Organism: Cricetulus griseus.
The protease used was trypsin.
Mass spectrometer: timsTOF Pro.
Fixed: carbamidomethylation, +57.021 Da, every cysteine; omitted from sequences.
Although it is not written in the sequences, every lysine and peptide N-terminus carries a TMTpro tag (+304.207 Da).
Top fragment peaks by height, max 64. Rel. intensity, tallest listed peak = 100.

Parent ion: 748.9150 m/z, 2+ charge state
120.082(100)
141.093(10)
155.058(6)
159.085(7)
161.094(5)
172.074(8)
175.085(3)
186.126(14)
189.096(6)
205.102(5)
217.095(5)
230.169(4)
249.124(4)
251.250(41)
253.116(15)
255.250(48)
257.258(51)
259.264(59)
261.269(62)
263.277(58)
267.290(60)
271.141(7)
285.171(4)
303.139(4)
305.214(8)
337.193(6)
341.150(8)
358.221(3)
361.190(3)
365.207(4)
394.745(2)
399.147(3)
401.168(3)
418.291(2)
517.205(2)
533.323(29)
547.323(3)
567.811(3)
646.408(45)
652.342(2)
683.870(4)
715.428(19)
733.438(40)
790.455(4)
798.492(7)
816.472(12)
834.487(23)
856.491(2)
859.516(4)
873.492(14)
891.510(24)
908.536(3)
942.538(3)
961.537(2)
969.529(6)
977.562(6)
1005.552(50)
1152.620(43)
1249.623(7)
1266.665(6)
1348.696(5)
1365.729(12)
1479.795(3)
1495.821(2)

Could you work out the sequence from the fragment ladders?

Precursor neutral mass is 1495.815 Da (m/z 748.9150, charge state 2+).

With a proton (1.007) as the starting point, the b ladder from the N-terminus reads:
b2 533.323: +532.316 = possibly D + L/I, or E + V, or M + P, after taking off the terminal +304.21
b3 646.408: +113.085 = L/I
b4 733.438: +87.030 = S
b5 834.487: +101.049 = T
b6 891.510: +57.023 = G
b7 1005.552: +114.042 = N
b8 1152.620: +147.068 = F
b9 1266.665: +114.045 = N
b10 1365.729: +99.064 = V
What is left from the last b ion to MH+ less water: 113.08 = L/I

So far the sequence reads [gap 532.316]LSTGNFNVL, with masses in place of the unread parts. I and L are not distinguished.

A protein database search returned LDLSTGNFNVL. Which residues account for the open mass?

532.316 Da is (+304.21)-LD, whose residues add up to 532.318.
Its calculated mass is 1495.821 Da, and the precursor gives 1495.815.

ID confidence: near certain, 99%
Matched peaks: {"120.082": "immonium F", "1005.552": "b7", "646.408": "b3", "1152.620": "b8", "733.438": "b4", "533.323": "b2", "891.510": "b6", "834.487": "b5", "715.428": "b4-18", "873.492": "b6-18", "1365.729": "b10", "816.472": "b5-18", "305.214": "tag ion", "1266.665": "b9", "977.562": "a7", "1348.696": "b10-17"}